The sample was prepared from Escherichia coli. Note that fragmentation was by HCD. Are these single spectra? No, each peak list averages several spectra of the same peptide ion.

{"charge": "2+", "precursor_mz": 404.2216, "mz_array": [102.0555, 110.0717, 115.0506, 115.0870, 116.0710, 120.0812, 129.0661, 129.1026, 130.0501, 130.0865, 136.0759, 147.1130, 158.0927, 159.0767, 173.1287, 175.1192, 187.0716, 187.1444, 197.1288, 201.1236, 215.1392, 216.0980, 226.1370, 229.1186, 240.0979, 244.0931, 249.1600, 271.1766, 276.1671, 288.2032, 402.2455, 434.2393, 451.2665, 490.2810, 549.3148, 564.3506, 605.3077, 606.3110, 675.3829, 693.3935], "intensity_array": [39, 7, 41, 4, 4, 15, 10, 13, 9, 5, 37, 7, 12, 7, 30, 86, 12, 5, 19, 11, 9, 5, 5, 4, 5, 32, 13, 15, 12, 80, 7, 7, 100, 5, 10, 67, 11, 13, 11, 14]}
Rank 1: GGEIYLR, probability 99%
Share of listed intensity explained: 71% | Bond coverage: 5 of 6 | Order not fixed by the main ion series: none
Fragment matches:
  102.0555 imm(E)
  115.0506 b_2
  136.0759 imm(Y)
  158.0927 y_1-NH3
  159.0767 internal-GE-CO
  175.1192 y_1
  187.0716 internal-GE
  216.0980 a_3
  244.0931 b_3
  271.1766 y_2-NH3
  288.2032 y_2
  434.2393 y_3-NH3
  451.2665 y_3
  564.3506 y_4
  675.3829 y_5-H2O
  693.3935 y_5